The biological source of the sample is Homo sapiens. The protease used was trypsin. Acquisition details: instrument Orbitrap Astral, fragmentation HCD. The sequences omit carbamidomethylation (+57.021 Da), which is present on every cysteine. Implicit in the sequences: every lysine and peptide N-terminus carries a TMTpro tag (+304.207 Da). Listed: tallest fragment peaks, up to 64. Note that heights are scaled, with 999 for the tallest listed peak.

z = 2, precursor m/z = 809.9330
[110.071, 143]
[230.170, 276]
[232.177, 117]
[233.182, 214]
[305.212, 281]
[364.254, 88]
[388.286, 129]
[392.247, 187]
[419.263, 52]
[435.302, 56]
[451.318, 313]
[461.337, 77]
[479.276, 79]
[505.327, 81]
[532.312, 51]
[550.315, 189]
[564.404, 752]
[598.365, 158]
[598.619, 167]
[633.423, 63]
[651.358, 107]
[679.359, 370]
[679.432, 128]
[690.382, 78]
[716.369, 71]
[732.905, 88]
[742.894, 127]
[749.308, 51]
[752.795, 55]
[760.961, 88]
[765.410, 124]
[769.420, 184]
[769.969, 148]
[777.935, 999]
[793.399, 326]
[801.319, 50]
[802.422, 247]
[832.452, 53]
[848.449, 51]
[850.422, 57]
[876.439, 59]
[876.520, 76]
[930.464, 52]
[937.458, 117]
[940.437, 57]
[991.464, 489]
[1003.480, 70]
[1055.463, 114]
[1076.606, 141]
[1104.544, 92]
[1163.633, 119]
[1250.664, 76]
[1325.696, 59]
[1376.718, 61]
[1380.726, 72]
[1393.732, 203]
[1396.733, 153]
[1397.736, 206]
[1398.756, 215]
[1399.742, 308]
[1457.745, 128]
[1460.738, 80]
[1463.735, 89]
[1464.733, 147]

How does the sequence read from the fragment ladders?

The precursor, m/z 809.9330 with charge state 2+, has neutral mass 1617.851 Da.

Reading from the C-terminal end, the y series starts at water plus a proton (19.018):
y1 451.318: +432.300 = K(+304.21)
y2 564.404: +113.086 = L/I
y3 679.432: +115.028 = D
Subtracting the last y ion from MH+: 939.43 = an open gap

b series, reading in from the N-terminus, initial value a proton (1.007):
b1 392.247: +391.240 = S with the terminal +304.21
b2 479.276: +87.029 = S
b3 550.315: +71.039 = A
b4 679.359: +129.044 = E
b5 793.399: +114.040 = N
b6 940.437: +147.038 = M(+15.99)
b7 1055.463: +115.026 = D
Subtracting water and the last b ion from MH+: 545.39 = a gap, perhaps K(+304.21) + L/I

The match is SSAENM[+15.9949]DLK (calculated mass 1617.853 Da). The masses do not tell L from I, so that choice is not read from the ladders.

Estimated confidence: 99%
Ion assignments: y1 at 451.318, y2 at 564.404, y3 at 679.432, b1 at 392.247, b2 at 479.276, b3 at 550.315, b4 at 679.359, b5 at 793.399, b6 at 940.437, b7 at 1055.463, b6-CH4SO at 876.439, b7-CH4SO at 991.464, b8-CH4SO at 1104.544, a1 at 364.254, a4 at 651.358, a5 at 765.410, parent-CH4SO^2 at 777.935, intact tag at 305.212